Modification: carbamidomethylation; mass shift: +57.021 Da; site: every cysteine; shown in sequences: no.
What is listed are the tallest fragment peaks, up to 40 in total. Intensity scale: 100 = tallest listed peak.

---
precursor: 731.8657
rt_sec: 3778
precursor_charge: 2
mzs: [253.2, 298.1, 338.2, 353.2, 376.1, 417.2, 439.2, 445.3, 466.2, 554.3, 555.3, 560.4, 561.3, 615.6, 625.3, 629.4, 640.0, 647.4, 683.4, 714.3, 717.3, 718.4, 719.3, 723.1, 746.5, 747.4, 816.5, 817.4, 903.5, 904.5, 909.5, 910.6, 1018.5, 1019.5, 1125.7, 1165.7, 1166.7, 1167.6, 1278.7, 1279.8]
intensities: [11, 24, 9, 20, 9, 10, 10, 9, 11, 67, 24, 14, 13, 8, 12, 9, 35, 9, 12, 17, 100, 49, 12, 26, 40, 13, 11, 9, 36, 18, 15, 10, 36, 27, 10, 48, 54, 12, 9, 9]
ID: ALIFDSVYDTYR [firm, 99%]
Modified residues: none
Chemical formula: C68H99N15O21
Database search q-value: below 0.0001
From protein: Elongation factor 4 (lepA, U1FA64)
Residues: 204-215
Species: Cutibacterium granulosum
Fragment matches:
298.1	b3
338.2	y2
439.2	y3
445.3	b4
554.3	y4
555.3	y4 13C
560.4	b5
629.4	b6-H2O
640.0	y10^2+
647.4	b6
717.3	y5
718.4	y5 13C
723.1	parent-H2O^2+
746.5	b7
747.4	b7 13C
816.5	y6
903.5	y7
904.5	y7 13C
909.5	b8
910.6	b8 13C
1018.5	y8
1019.5	y8 13C
1125.7	b10
1165.7	y9
1278.7	y10
1279.8	y10 13C

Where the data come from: Material from Cutibacterium granulosum DSM 20700 was analysed. The proteins were cleaved with trypsin. The measurements used Orbitrap Fusion Lumos as the mass spectrometer and CID for fragmentation. Fragment tolerance: 0.5 m/z.